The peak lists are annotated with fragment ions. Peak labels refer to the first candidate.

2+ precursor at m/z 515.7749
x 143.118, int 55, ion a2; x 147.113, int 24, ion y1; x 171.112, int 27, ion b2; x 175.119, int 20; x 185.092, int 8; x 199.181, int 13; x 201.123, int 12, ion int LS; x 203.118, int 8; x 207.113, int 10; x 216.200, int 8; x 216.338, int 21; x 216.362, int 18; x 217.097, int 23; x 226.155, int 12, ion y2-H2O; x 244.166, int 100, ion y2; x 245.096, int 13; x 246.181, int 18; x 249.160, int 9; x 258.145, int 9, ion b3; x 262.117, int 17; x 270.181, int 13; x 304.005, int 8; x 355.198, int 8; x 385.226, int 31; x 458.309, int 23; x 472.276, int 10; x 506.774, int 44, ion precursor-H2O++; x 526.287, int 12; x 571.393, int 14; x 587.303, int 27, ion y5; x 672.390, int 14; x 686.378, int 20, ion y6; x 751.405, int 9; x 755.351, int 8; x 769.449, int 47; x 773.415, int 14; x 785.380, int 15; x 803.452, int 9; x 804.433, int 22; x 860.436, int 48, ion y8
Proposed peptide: GLSSVLDDPK 0.98
Elemental formula: C44H75N11O17 | Mass error: +1.0 ppm | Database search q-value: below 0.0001 | Neutral mass: 1029.535 Da | Residues whose order the peaks leave open: G1-L2, L6-D8

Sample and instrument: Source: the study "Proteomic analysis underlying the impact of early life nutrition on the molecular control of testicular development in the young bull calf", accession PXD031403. organism=Bos taurus. Sample details: material: testes parenchyma. The peptides result from digestion with trypsin. Acquisition details: instrument Q Exactive, fragmentation HCD.